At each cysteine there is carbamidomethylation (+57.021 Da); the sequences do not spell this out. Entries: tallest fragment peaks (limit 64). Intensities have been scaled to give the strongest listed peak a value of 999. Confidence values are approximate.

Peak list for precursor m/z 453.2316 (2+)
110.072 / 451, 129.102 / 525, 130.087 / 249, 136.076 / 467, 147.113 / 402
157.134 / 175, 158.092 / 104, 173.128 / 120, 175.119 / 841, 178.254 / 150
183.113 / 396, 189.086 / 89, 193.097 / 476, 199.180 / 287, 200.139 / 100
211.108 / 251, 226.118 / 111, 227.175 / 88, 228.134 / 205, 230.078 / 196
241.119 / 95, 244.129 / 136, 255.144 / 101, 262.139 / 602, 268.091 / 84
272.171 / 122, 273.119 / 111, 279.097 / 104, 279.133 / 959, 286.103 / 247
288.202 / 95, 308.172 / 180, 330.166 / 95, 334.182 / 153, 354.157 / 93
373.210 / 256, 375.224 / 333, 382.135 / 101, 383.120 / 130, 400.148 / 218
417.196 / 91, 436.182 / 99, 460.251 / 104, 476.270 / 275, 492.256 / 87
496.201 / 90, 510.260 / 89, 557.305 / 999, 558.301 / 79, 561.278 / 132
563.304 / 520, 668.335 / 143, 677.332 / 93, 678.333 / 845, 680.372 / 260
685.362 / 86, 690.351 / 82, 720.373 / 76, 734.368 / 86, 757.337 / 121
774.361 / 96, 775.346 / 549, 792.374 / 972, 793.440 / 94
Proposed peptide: LNDSTLDK
Estimated confidence: 0.99
Modified residues: none; Chemical formula: C37H64N10O16; Monoisotopic mass: 904.4502 Da; Precursor error: -1.7 ppm; Share of listed intensity explained: 39%; Bond coverage: 7 of 7; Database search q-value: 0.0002; Precursor neutral mass: 904.449 Da
Fragment assignments:
| m/z | ion |
|---|---|
| 129.102 | y1-H2O |
| 130.087 | y1-NH3 |
| 147.113 | y1 |
| 200.139 | a2 |
| 211.108 | b2-NH3 |
| 228.134 | b2 |
| 244.129 | y2-H2O |
| 262.139 | y2 |
| 330.166 | internal TLD |
| 375.224 | y3 |
| 417.196 | internal DSTL |
| 476.270 | y4 |
| 563.304 | y5 |
| 678.333 | y6 |
| 774.361 | y7-H2O |
| 775.346 | y7-NH3 |
| 792.374 | y7 |

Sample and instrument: Organism(s): Moorella thermoacetica ATCC 39073. Sample conditions: strain: ATCC 39073. The protein sample was treated with trypsin for digestion. The instrument was Orbitrap Fusion Lumos, and the fragmentation method was HCD.